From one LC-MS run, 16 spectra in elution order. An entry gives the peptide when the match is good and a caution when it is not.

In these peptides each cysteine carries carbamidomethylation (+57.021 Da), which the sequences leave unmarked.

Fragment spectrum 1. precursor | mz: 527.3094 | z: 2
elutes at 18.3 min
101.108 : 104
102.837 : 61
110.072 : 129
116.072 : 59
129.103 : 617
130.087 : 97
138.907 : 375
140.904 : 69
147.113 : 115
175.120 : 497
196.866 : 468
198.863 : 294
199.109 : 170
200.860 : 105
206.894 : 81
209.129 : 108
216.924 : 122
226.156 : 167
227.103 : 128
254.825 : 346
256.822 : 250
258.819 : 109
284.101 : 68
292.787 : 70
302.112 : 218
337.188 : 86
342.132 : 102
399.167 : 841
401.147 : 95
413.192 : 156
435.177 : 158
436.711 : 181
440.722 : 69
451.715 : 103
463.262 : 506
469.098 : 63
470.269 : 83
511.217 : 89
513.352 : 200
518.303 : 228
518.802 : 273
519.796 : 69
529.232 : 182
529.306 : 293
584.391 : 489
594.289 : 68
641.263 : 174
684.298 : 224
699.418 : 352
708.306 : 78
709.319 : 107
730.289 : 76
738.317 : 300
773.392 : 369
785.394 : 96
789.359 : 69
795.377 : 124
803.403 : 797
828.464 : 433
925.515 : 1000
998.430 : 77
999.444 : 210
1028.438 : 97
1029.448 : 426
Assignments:
175.120	y1
513.352	y4
584.391	y5
699.418	y6
828.464	y7
925.515	y8
463.262	y8^2
226.156	b2
209.129	b2-NH3
337.188	b3-H2O
227.103	b4-NH3^2
101.108	a1
518.303	prec-H2O^2
518.802	prec-NH3^2
342.132	internal PED
Candidates, best first:
#1 KPEDAPIKR, secure
Mods: none
Elemental formula: C46H80N14O14
Calculated monoisotopic mass: 1052.5978 Da
Precursor error: +6.1 ppm
Backbone bonds with an ion: 6 of 8

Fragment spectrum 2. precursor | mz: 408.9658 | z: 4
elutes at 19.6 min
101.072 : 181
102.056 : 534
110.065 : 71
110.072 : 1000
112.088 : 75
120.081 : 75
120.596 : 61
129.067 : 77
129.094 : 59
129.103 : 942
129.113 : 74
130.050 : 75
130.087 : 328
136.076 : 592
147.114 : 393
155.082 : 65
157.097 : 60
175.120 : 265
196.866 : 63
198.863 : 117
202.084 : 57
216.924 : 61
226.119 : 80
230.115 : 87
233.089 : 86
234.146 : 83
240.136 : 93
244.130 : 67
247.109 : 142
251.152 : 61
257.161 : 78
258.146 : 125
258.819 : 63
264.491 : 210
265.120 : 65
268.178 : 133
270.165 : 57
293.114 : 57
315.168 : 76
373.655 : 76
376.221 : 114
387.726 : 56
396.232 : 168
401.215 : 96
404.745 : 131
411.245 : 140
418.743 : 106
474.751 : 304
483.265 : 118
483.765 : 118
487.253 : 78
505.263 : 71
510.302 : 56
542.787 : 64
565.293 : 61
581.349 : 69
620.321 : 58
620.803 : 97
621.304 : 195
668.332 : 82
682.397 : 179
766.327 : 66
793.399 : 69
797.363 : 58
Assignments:
147.114	y1
376.221	y3
505.263	y4
668.332	y5
418.743	b7^2
483.265	b8^2
129.103	y1-H2O
130.087	y1-NH3
257.161	y2-H2O
258.146	y2-NH3
487.253	y4-H2O
244.130	y4-H2O^2
268.178	b2-NH3
510.302	b4-NH3
581.349	b5-NH3
682.397	b6-NH3
474.751	b8-NH3^2
620.803	b10-NH3^2
230.115	internal TQ
265.120	internal EY-CO
293.114	internal EY
101.072	Imm-Q
102.056	Imm-E
110.072	Imm-H
112.088	Imm-R-NH3
129.113	Imm-R
136.076	Imm-Y
483.765	b8^2 iso1
Candidates, best first:
#1 KRLEATHEYETQK, probable
Mods: none
Elemental formula: C70H113N21O24
Calculated monoisotopic mass: 1631.8267 Da
Precursor error: +4.5 ppm
Backbone bonds with an ion: 5 of 12

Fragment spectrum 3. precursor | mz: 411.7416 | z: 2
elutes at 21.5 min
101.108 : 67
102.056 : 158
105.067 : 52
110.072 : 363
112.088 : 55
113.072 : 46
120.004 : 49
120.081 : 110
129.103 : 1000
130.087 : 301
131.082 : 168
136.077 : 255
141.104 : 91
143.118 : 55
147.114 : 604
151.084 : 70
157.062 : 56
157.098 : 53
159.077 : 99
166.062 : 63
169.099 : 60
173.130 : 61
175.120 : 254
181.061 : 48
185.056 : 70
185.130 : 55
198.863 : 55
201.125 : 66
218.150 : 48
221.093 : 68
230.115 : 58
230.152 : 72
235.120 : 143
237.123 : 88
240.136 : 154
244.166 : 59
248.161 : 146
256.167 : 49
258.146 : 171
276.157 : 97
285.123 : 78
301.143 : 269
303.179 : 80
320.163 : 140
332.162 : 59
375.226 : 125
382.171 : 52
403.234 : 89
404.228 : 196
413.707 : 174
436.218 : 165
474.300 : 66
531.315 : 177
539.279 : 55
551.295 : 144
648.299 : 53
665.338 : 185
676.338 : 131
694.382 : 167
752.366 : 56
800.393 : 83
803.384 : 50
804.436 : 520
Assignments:
147.114	y1
276.157	y2
375.226	y3
474.300	y4
531.315	y5
694.382	y6
129.103	y1-H2O
130.087	y1-NH3
258.146	y2-H2O
332.162	b3-NH3
101.108	a1
256.167	internal GVV
320.163	internal YGV
102.056	Imm-E
136.077	Imm-Y
Candidates, best first:
#1 KYGVVEK, secure
Mods: none
Elemental formula: C38H63N9O11
Calculated monoisotopic mass: 821.4647 Da
Precursor error: +4.8 ppm
Backbone bonds with an ion: 6 of 6

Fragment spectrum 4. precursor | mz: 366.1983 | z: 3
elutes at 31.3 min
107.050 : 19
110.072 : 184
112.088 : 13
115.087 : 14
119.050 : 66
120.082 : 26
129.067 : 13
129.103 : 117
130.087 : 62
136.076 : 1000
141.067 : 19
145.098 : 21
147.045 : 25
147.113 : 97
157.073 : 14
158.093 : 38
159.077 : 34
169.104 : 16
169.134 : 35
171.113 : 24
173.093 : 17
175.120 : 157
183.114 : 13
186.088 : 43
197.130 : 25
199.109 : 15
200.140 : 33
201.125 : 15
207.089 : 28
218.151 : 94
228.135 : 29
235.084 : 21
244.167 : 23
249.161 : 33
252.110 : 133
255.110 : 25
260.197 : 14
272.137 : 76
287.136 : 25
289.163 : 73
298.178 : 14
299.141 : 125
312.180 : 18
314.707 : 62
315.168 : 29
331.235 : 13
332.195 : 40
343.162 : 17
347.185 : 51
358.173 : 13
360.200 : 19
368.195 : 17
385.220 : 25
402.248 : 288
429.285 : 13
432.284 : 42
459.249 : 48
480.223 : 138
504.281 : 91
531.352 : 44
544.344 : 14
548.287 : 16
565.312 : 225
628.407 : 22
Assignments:
147.113	y1
218.151	y2
332.195	y3
504.281	y5
252.110	b2
480.223	b4
129.103	y1-H2O
130.087	y1-NH3
200.140	y2-H2O
201.125	y2-NH3
315.168	y3-NH3
385.220	y4-H2O
235.084	b2-NH3
347.185	b3-H2O
287.136	internal TAN
343.162	internal NID
358.173	internal TANA
110.072	Imm-H
Candidates, best first:
#1 HNIDITANAK, secure
Mods: none
Elemental formula: C46H77N15O16
Calculated monoisotopic mass: 1095.5673 Da
Precursor error: +5.3 ppm
Backbone bonds with an ion: 6 of 9

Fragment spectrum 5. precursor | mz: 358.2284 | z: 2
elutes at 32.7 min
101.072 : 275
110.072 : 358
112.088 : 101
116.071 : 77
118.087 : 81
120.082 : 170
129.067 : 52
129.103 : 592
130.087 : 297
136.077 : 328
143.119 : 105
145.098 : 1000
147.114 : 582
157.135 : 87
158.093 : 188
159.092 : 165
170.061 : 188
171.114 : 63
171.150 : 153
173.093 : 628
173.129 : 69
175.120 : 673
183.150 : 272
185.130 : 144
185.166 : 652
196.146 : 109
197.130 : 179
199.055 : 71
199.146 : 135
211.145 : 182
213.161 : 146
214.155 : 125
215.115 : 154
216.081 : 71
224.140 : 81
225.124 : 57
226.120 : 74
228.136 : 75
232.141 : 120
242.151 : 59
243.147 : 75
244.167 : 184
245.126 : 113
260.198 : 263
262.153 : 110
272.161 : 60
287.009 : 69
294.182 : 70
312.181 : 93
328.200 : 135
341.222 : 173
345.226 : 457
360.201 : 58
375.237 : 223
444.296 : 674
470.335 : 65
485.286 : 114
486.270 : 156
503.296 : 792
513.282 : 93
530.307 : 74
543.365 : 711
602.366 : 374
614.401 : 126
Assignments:
175.120	y1
232.141	y2
345.226	y3
444.296	y4
543.365	y5
614.401	y6
173.093	b2
272.161	b3
158.093	y1-NH3
215.115	y2-NH3
328.200	y3-NH3
145.098	a2
244.167	a3
112.088	Imm-R-NH3
Candidates, best first:
#1 TAVVIGR, secure
Mods: none
Elemental formula: C31H58N10O9
Calculated monoisotopic mass: 714.4388 Da
Precursor error: +4.8 ppm
Backbone bonds with an ion: 6 of 6

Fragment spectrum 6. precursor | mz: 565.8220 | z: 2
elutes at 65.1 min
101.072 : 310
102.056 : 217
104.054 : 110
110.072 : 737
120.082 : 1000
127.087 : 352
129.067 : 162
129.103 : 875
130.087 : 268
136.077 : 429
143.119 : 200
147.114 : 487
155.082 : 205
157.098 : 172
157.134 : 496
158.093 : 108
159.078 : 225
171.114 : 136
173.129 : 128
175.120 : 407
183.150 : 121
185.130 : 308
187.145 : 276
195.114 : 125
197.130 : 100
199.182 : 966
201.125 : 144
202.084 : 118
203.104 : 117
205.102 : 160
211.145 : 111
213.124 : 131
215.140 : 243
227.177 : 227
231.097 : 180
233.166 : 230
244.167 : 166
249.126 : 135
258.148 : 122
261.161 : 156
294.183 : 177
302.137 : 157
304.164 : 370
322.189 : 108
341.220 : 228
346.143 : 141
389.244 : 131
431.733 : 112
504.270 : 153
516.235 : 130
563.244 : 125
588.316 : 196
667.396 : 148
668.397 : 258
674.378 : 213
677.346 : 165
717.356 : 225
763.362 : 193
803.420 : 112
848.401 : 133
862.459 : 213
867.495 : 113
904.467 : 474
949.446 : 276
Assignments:
147.114	y1
389.244	y3
504.270	y4
674.378	y6
803.420	y7
904.467	y8
227.177	b2
129.103	y1-H2O
130.087	y1-NH3
258.148	y2-H2O
199.182	a2
302.137	internal TEA
102.056	Imm-E
Candidates, best first:
#1 IITEAVDIEK, secure
Mods: none
Elemental formula: C50H87N11O18
Calculated monoisotopic mass: 1129.6231 Da
Precursor error: +5.6 ppm
Backbone bonds with an ion: 6 of 9

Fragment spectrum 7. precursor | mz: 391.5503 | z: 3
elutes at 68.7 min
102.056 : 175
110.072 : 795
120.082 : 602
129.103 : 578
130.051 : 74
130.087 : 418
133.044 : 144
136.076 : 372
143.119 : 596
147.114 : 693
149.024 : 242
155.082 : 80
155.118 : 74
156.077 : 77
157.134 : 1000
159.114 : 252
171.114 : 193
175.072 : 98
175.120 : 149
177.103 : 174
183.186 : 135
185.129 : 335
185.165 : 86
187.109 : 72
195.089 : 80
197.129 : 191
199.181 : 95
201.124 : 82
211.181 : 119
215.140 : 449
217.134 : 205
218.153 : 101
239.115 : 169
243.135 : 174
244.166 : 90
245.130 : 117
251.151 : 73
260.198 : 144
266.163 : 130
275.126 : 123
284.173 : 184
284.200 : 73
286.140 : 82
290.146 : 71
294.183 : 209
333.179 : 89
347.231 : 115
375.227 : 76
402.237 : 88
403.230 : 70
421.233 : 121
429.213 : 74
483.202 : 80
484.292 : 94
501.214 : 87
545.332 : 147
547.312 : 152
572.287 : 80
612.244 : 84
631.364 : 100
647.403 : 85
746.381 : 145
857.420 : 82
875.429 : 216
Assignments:
147.114	y1
347.231	y3
484.292	y4
631.364	y5
746.381	y6
875.429	y7
185.129	b2
129.103	y1-H2O
130.087	y1-NH3
857.420	y7-H2O
429.213	y7-H2O^2
157.134	a2
501.214	internal DFHT
102.056	Imm-E
110.072	Imm-H
120.082	Imm-F
Candidates, best first:
#1 LALEDFHTVK, secure
Mods: none
Elemental formula: C54H85N13O16
Calculated monoisotopic mass: 1171.6237 Da
Precursor error: +4.6 ppm
Backbone bonds with an ion: 7 of 9

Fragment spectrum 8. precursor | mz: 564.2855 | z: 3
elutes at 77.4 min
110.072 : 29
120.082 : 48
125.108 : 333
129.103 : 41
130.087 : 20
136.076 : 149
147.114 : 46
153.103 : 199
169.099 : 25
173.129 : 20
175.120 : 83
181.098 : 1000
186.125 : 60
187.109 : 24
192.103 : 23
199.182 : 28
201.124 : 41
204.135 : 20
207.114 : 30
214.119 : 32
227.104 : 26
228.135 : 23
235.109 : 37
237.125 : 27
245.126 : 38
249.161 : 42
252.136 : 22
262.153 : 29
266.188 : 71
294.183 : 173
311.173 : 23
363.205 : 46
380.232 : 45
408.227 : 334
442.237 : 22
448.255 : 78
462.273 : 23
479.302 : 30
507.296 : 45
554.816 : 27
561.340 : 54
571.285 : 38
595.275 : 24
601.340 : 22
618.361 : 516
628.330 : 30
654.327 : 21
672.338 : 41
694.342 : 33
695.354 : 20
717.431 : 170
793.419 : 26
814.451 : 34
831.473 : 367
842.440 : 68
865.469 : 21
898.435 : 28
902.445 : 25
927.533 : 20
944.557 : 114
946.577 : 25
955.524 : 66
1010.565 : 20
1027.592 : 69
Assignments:
147.114	y1
595.275	y5
694.342	y6
793.419	y7
442.237	b4
571.285	b5
672.338	b6
898.435	b8
129.103	y1-H2O
130.087	y1-NH3
654.327	b6-H2O
120.082	Imm-F
Candidates, best first:
#1 GRLDETPEVVDFADK, probable
Mods: none
Elemental formula: C73H115N19O27
Calculated monoisotopic mass: 1689.8210 Da
Precursor error: +8.1 ppm
Backbone bonds with an ion: 7 of 14

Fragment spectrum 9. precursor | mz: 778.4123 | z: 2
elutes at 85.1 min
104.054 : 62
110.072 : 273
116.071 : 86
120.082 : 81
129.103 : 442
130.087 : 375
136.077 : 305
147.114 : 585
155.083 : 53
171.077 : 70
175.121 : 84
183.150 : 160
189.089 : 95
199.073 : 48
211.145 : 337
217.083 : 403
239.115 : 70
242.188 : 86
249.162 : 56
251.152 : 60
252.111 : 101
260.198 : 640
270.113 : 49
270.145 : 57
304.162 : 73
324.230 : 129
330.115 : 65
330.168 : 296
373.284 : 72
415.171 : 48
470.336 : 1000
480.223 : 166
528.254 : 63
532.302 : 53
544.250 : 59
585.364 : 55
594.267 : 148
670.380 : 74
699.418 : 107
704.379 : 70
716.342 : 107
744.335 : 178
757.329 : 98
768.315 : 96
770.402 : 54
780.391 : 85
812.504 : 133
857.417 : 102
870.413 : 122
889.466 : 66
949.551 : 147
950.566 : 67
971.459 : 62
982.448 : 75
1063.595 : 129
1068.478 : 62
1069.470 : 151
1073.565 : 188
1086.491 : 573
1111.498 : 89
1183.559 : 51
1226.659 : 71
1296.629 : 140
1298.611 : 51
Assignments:
147.114	y1
260.198	y2
373.284	y3
470.336	y4
585.364	y5
949.551	y8
1063.595	y9
532.302	y9^2
1226.659	y10
670.380	y11^2
217.083	b2
330.168	b3
744.335	b6
857.417	b7
971.459	b8
1086.491	b9
1296.629	b11
129.103	y1-H2O
130.087	y1-NH3
242.188	y2-H2O
199.073	b2-H2O
1068.478	b9-H2O
1069.470	b9-NH3
189.089	a2
716.342	a6
183.150	internal PL-CO
211.145	internal PL
251.152	internal HL
252.111	internal NH
324.230	internal PLL
415.171	internal YNH
480.223	internal HLND
110.072	Imm-H
136.077	Imm-Y
Candidates, best first:
#1 TDLYNHLNDPLLK, secure
Mods: none
Elemental formula: C70H110N18O22
Calculated monoisotopic mass: 1554.8042 Da
Precursor error: +3.8 ppm
Backbone bonds with an ion: 11 of 12

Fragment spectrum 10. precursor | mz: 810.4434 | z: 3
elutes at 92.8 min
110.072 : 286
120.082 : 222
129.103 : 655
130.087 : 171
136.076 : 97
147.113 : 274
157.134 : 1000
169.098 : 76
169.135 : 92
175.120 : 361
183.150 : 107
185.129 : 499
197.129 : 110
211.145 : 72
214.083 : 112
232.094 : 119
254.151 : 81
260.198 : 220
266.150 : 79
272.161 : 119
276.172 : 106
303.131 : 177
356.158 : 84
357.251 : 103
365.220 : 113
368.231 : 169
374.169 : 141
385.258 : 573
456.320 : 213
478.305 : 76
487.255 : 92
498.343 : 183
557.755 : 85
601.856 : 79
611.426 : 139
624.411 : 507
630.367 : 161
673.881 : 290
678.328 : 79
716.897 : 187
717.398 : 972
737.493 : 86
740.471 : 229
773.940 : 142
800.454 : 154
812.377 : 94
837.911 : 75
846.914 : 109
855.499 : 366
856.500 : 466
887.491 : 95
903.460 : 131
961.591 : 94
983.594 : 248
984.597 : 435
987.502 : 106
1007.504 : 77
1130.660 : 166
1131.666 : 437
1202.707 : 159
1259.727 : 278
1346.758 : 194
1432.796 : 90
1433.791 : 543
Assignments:
147.113	y1
260.198	y2
456.320	y4
624.411	y6
737.493	y7
961.591	y9
557.755	b10^2
678.328	b12^2
846.914	b15^2
903.460	b16^2
987.502	b18^2
130.087	y1-NH3
837.911	b15-H2O^2
129.103	a2
254.151	internal VGP
266.150	internal PAP
365.220	internal PAPV
478.305	internal PAPVL
110.072	Imm-H
136.076	Imm-Y
Candidates, best first:
#1 GVGPEKDHMYLQLSHIPAPVLK, probable
Mods: none
Elemental formula: C111H177N29O30S
Calculated monoisotopic mass: 2428.2937 Da
Precursor error: +6.0 ppm
Backbone bonds with an ion: 8 of 21
Apparently also in the isolation window: AISSGAFKDEILPIR/2 at m/z 808.96, with y1 175.120, b2 185.129, b3 272.161, y3 385.258, b6 487.255, y4 498.343, y5 611.426, y6 740.471, y7 855.499, y8 983.594, y9 1130.660

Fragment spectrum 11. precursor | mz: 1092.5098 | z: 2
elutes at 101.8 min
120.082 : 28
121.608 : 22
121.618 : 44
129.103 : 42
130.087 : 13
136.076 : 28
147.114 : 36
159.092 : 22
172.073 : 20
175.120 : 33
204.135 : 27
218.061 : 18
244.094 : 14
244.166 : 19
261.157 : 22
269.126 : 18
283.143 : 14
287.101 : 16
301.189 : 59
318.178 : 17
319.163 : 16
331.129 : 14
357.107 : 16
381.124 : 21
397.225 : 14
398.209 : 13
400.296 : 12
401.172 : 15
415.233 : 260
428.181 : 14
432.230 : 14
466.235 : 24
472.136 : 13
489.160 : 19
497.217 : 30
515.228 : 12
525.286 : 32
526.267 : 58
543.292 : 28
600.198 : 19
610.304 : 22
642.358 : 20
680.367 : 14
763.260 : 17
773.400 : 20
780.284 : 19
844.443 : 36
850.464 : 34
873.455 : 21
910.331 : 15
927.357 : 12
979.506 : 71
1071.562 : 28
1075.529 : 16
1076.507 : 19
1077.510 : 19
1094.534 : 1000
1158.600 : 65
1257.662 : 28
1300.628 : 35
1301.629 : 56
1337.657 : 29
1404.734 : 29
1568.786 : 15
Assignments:
147.114	y1
261.157	y2
318.178	y3
415.233	y4
543.292	y5
642.358	y6
773.400	y7
844.443	y8
1071.562	y11
1158.600	y12
1257.662	y13
1404.734	y14
172.073	b2
287.101	b3
489.160	b5
780.284	b7
927.357	b8
129.103	y1-H2O
130.087	y1-NH3
397.225	y4-H2O
398.209	y4-NH3
526.267	y5-NH3
357.107	b4-NH3
472.136	b5-NH3
600.198	b6-NH3
763.260	b7-NH3
910.331	b8-NH3
269.126	internal PGN
283.143	internal QPG
331.129	internal SDQ
120.082	Imm-F
136.076	Imm-Y
Candidates, best first:
#1 NGDSDQYFVSGGIAMVQPGNK, secure
Mods: none
Elemental formula: C93H142N26O33S
Calculated monoisotopic mass: 2182.9953 Da
Precursor error: +4.4 ppm
Backbone bonds with an ion: 15 of 20

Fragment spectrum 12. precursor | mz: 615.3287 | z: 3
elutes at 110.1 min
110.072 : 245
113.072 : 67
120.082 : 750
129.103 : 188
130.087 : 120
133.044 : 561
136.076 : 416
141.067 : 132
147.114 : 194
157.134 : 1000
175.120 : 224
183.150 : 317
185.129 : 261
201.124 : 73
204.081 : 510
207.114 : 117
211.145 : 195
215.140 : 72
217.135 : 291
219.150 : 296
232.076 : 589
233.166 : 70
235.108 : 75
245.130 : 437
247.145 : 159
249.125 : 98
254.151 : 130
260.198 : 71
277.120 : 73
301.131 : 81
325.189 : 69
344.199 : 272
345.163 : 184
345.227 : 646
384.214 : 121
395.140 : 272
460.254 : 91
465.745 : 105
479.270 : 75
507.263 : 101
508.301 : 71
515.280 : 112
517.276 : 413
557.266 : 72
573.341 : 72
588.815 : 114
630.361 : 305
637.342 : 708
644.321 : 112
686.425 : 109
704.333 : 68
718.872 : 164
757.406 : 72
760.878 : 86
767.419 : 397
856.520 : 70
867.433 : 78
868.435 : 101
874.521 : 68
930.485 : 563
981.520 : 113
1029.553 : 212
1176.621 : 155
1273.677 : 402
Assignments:
147.114	y1
260.198	y2
557.266	y10^2
704.333	y12^2
760.878	y13^2
211.145	b2
129.103	y1-H2O
130.087	y1-NH3
183.150	a2
110.072	Imm-H
120.082	Imm-F
Candidates, best first:
#1 LPILFFHDNESPSSLK, probable
Mods: none
Elemental formula: C86H130N20O25
Calculated monoisotopic mass: 1842.9516 Da
Precursor error: +6.9 ppm
Backbone bonds with an ion: 6 of 15

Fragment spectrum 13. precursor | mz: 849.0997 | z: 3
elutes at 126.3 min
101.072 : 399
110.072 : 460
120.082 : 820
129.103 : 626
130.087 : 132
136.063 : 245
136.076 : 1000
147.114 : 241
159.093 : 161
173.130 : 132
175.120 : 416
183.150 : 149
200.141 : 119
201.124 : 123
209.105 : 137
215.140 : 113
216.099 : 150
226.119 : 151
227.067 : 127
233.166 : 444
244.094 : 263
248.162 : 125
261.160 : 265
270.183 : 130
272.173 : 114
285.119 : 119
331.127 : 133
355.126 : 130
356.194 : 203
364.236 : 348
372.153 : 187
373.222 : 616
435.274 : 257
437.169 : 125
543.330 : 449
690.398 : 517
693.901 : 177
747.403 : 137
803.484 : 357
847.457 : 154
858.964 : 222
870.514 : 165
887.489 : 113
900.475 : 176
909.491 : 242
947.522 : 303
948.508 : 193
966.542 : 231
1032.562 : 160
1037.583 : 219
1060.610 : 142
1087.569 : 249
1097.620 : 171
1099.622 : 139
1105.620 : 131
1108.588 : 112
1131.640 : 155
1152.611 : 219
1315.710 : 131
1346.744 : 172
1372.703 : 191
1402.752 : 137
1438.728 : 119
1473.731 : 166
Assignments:
175.120	y1
747.403	y6
947.522	y8
1060.610	y9
1131.640	y10
1346.744	y12
858.964	y16^2
909.491	y17^2
1087.569	y21^2
244.094	b2
372.153	b3
900.475	y17-H2O^2
227.067	b2-NH3
355.126	b3-NH3
101.072	a1
216.099	a2
226.119	internal PGA
Candidates, best first:
#1 QDQPGAMTAAEVSQALSLTDLKDR, probable
Mods: none
Elemental formula: C105H177N31O40S
Calculated monoisotopic mass: 2544.2490 Da
Precursor error: +11.1 ppm
Backbone bonds with an ion: 10 of 23

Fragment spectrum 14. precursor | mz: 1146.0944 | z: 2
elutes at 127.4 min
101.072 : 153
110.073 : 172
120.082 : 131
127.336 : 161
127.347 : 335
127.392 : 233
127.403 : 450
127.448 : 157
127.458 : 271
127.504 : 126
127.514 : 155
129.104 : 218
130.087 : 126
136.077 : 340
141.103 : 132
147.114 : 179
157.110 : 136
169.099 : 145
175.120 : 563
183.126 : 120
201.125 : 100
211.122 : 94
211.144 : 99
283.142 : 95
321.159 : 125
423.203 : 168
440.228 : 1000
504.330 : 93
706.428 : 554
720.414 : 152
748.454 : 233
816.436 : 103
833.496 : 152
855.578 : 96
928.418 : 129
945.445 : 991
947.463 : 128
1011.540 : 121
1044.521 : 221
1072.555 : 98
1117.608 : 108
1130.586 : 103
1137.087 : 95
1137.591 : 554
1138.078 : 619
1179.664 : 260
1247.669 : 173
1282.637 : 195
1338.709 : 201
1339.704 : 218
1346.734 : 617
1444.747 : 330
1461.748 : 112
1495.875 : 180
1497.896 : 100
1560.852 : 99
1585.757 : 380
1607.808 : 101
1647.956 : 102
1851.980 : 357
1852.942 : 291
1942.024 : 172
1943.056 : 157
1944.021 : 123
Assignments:
175.120	y1
706.428	y6
1247.669	y11
1346.734	y12
1461.748	y13
1560.852	y14
1851.980	y16
440.228	b4
945.445	b8
1044.521	b9
1585.757	b14
157.110	y1-H2O
321.159	y2-NH3
1444.747	y13-NH3
211.122	b2-NH3
423.203	b4-NH3
928.418	b8-NH3
1137.087	prec-H2O^2
1137.591	prec-NH3^2
141.103	internal AP-CO
169.099	internal AP
201.125	internal IS
211.144	internal PI
101.072	Imm-Q
136.077	Imm-Y
Candidates, best first:
#1 RAPDYQVDVPISEDLAALYR, probable
Mods: none
Elemental formula: C102H159N27O33
Calculated monoisotopic mass: 2290.1594 Da
Precursor error: +6.5 ppm
Backbone bonds with an ion: 7 of 19

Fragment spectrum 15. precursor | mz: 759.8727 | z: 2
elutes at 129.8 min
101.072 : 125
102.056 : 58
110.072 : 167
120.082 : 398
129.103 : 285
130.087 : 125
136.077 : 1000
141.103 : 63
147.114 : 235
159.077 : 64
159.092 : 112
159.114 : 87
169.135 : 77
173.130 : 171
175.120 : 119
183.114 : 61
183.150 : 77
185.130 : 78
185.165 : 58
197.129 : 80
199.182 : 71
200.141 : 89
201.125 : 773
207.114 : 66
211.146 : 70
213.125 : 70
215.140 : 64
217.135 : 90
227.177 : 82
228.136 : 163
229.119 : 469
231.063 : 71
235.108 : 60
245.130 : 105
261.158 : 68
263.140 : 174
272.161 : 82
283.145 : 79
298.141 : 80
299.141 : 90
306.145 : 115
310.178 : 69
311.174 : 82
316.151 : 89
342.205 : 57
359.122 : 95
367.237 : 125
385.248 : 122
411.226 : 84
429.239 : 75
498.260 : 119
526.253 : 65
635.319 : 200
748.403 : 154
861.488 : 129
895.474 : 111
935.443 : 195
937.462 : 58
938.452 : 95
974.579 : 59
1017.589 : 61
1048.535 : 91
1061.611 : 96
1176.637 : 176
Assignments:
147.114	y1
159.077	b2
129.103	y1-H2O
130.087	y1-NH3
937.462	y7-H2O
938.452	y7-NH3
102.056	Imm-E
136.077	Imm-Y
159.092	Imm-W
Candidates, best first:
#1 TGYELYTMWNLK, uncertain

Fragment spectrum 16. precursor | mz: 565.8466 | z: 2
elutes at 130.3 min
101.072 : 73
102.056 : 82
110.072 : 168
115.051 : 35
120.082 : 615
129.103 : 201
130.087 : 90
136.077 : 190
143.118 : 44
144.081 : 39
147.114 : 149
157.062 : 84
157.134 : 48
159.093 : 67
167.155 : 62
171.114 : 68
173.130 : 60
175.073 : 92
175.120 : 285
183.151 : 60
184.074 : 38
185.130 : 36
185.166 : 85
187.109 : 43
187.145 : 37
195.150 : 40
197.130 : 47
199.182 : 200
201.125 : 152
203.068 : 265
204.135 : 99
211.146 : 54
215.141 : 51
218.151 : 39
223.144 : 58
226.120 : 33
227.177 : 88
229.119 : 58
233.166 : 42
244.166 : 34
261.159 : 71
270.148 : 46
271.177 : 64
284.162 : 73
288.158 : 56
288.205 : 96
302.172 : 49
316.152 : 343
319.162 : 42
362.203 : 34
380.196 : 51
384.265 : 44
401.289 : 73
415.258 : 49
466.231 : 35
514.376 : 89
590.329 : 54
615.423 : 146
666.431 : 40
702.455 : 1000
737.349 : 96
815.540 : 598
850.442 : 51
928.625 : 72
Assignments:
175.120	y1
288.205	y2
401.289	y3
514.376	y4
615.423	y5
702.455	y6
815.540	y7
928.625	y8
203.068	b2
316.152	b3
271.177	y2-NH3
384.265	y3-NH3
175.073	a2
288.158	a3
173.130	internal IS-CO
187.145	internal TI-CO
197.130	internal TI-H2O
199.182	internal II-CO
201.125	internal IS
215.141	internal TI
227.177	internal II
229.119	internal DI
284.162	internal IST-H2O
302.172	internal IST
415.258	internal IIST
Candidates, best first:
#1 SDIISTILLR, secure
Mods: none
Elemental formula: C50H91N13O16
Calculated monoisotopic mass: 1129.6707 Da
Precursor error: +7.0 ppm
Backbone bonds with an ion: 8 of 9

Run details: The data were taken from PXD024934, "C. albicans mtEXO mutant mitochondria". The material is from Candida albicans. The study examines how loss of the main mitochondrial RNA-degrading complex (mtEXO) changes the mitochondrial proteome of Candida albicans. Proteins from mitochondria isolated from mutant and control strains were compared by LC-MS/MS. Recorded for this sample: material: isolated mitochondria; extract: FASP trypsin digest. The sample was digested using trypsin. The spectra come from LTQ Orbitrap Elite, and fragmentation was by HCD.